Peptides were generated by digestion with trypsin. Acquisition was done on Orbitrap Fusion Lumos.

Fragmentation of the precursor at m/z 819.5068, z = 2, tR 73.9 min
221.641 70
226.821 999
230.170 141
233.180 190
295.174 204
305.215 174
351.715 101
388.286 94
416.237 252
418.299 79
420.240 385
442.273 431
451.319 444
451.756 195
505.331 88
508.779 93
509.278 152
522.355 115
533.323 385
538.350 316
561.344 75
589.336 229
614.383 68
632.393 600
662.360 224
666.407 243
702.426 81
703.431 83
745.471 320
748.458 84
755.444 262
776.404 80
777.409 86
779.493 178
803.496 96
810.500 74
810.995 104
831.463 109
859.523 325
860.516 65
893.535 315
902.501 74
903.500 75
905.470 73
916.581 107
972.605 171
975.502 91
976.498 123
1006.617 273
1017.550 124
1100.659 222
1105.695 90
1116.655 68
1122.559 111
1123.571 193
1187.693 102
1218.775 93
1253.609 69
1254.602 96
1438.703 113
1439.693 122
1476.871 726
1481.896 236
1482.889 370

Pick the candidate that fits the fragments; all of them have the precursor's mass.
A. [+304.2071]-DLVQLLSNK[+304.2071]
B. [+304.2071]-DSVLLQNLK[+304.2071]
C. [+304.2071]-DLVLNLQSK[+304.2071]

(C)
Ion matches (b and y): 8 for A, 4 for B and 16 for C.

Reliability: 0.99
Assignments: 632.39 -> b(3), 451.32 -> y(1), 420.24 -> b(1), 533.32 -> b(2), 859.52 -> b(5), 745.47 -> b(4), 538.35 -> y(2), 893.54 -> y(5), 1006.62 -> y(6), 666.41 -> y(3), 1100.66 -> b(7), 779.49 -> y(4), 305.22 -> cleaved tag, 972.61 -> b(6), 811.00 -> prec-17^2+, 1187.69 -> b(8), 1218.78 -> y(8), 1105.70 -> y(7), 505.33 -> a(2), 810.50 -> prec-18^2+, 614.38 -> b(3)-18
Further peaks fit a co-eluting peptide: [+304.2071]-HFLEANPSMFAQNPNYLR/3 at m/z 818.42, with 662.36 -> y(5), 702.43 -> b(3), 776.40 -> y(6), 831.46 -> b(4), 902.50 -> b(5), 975.50 -> y(8), 1122.56 -> y(9), 1253.61 -> y(10)